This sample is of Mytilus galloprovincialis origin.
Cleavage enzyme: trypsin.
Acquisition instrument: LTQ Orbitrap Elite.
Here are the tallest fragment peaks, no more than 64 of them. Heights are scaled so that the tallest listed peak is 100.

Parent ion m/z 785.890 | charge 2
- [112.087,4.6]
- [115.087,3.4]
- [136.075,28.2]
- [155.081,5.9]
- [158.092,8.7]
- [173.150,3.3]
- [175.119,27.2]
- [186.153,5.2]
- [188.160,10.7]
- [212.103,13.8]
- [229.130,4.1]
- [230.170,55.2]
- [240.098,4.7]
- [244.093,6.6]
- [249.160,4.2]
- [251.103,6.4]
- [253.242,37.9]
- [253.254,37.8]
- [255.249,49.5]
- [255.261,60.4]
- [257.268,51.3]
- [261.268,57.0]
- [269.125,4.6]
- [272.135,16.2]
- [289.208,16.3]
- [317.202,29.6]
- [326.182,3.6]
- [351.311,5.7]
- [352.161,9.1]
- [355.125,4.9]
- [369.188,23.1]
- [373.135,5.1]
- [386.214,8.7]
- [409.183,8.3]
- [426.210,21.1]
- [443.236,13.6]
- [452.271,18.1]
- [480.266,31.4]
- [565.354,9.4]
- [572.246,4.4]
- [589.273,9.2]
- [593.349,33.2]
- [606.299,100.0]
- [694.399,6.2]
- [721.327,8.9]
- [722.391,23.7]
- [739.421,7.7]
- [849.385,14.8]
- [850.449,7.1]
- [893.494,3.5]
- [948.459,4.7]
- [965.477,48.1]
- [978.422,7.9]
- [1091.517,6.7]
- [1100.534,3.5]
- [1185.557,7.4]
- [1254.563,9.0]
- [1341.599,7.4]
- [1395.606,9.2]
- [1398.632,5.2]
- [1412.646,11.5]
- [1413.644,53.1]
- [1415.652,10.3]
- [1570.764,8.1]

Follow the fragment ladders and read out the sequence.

The precursor sits at m/z 785.890 with charge 2+, so the neutral mass is 1569.765 Da.

Stepping through the y ions from the C-terminus, beginning from water plus a proton (19.018):
y1 175.119: +156.101 = R
y3 386.214: +211.095 = a gap that could be N + P
y4 443.236: +57.022 = G
y5 606.299: +163.063 = Y
y6 721.327: +115.028 = D
y7 849.385: +128.058 = Q
y8 978.422: +129.037 = E
y9 1091.517: +113.095 = L/I
y10 1254.563: +163.046 = Y
From the final y ion to the full peptide (MH+): 316.21 = S with the terminal +229.16

b ions, from the N-terminus, starting at a proton (1.007):
b1 317.202: +316.195 = S with the terminal +229.16
b2 480.266: +163.064 = Y
b3 593.349: +113.083 = L/I
b4 722.391: +129.042 = E
b5 850.449: +128.058 = Q
b6 965.477: +115.028 = D
b8 1185.557: +220.080 = a gap that could be G + Y
Gap between the last b ion and the whole peptide (MH+, less water): 367.21 = a gap that this step does not resolve

Putting the steps together: [+229.1629]-SYLEQDYG(211.095 Da)R. This is not a full sequence. L is written for L/I.

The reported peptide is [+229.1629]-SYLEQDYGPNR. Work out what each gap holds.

The gap of 211.095 is PN, calculated 211.096.
Whole peptide: calculated 1569.763 Da, measured 1569.765.

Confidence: 0.99
Fragment assignments: y1 (175.119) | y3 (386.214) | y4 (443.236) | y5 (606.299) | y6 (721.327) | y7 (849.385) | y8 (978.422) | y9 (1091.517) | y10 (1254.563) | b1 (317.202) | b2 (480.266) | b3 (593.349) | b4 (722.391) | b5 (850.449) | b6 (965.477) | b8 (1185.557) | y1-NH3 (158.092) | y2-NH3 (272.135) | y3-NH3 (369.188) | y4-NH3 (426.210) | y5-NH3 (589.273) | y6-H2O++ (352.161) | b6-NH3 (948.459) | a1 (289.208) | a2 (452.271) | a3 (565.354) | a4 (694.399) | precursor (1570.764) | int(GP) (155.081) | int(PN) (212.103) | int(QD) (244.093) | int(GPN) (269.125) | int(EQD-H2O) (355.125) | int(EQD) (373.135) | immonium R-NH3 (112.087) | immonium Y (136.075) | cleaved tag (230.170)